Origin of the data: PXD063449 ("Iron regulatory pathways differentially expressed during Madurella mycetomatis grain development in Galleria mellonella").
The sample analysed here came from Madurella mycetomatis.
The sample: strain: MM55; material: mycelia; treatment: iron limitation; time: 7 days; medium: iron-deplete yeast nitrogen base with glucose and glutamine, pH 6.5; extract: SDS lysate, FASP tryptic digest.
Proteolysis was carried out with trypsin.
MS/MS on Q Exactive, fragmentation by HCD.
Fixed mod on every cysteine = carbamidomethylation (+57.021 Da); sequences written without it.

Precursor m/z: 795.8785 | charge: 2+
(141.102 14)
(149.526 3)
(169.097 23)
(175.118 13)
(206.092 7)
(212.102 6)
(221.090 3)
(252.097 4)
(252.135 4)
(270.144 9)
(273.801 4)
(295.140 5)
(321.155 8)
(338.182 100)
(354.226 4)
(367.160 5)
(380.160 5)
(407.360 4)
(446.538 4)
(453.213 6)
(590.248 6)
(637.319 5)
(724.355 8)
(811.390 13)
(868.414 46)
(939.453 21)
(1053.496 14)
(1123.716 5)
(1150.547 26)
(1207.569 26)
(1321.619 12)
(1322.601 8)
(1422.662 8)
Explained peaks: 175.118 = y1 +R, 338.182 = y2 +Y, 453.213 = y3 +D, 724.355 = y6 +SAL, 811.390 = y7 +S, 868.414 = y8 +G, 939.453 = y9 +A, 1053.496 = y10 +N, 1150.547 = y11 +P, 1207.569 = y12 +G, 1321.619 = y13 +N, 1422.662 = y14 +T, 169.097 = b2 +PA, 270.144 = b3 +T, 321.155 = y2-NH3, 252.135 = b3-H2O, 367.160 = b4-NH3, 141.102 = a2, 212.102 = internal PN
Assignment: PATNGPNAGSSALDYR
Probability correct: 99%
Mods: none | Theoretical neutral mass: 1589.7434 Da | Cleavages seen: 12 of 15 | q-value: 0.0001 | Source protein: Inosine-5'-monophosphate dehydrogenase (MMYC01_209257, A0A175VTH6) | Residues: 2-17 | Taxon: Madurella mycetomatis | Neutral mass: 1589.742 Da | Order not fixed by the main ion series: P1-A2, S11-L13